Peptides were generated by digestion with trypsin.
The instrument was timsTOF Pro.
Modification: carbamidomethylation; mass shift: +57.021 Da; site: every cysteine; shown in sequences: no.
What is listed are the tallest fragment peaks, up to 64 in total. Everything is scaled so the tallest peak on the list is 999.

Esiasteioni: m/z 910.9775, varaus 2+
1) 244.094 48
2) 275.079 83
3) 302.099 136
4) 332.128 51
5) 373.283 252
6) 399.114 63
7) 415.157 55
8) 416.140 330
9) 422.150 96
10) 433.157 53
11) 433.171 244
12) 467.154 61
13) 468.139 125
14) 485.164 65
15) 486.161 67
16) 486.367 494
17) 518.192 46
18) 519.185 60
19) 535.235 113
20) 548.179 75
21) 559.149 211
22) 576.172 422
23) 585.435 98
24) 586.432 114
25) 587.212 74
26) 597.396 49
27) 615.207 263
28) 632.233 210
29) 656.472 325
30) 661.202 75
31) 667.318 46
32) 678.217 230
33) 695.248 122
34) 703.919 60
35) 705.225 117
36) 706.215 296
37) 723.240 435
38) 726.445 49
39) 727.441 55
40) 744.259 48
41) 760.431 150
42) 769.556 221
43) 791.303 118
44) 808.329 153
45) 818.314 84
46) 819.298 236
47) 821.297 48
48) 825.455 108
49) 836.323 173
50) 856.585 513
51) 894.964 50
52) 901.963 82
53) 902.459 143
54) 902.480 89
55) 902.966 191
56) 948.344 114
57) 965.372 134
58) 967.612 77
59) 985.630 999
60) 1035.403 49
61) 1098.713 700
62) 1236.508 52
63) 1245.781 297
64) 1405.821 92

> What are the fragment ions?
373.283 y3, 486.367 y4, 585.435 y5, 656.472 y6, 769.556 y7, 856.585 y8, 985.630 y9, 1098.713 y10, 1245.781 y11, 1405.821 y12, 760.431 y13 2+, 302.099 b3, 416.140 b4, 576.172 b5, 723.240 b6, 836.323 b7, 965.372 b8, 1236.508 b11, 967.612 y9-H2O, 399.114 b4-NH3, 559.149 b5-NH3, 705.225 b6-H2O, 706.215 b6-NH3, 818.314 b7-H2O, 819.298 b7-NH3, 948.344 b8-NH3, 548.179 a5, 695.248 a6, 808.329 a7, 901.963 precursor-H2O 2+, 902.459 precursor-NH3 2+, 244.094 int EN, 275.079 int NC, 422.150 int NCF, 535.235 int NCFI, 902.966 precursor-NH3 2+ 13C

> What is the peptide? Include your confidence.
1. DGENCFIESLAVLLLK	99%

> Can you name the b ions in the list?
b3, b4, b5, b6, b7, b8 and b11.

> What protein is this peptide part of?
Nuclear pore protein (EDS130_LOCUS4221, A0A813S0R5, Adineta ricciae), residues 584 to 599 (shared; other genes: 1).

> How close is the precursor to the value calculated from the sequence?
The calculated value is m/z 910.9768, and the resulting error is +0.8 ppm.

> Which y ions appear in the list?
y3, y4, y5, y6, y7, y8, y9, y10, y11, y12 and y13.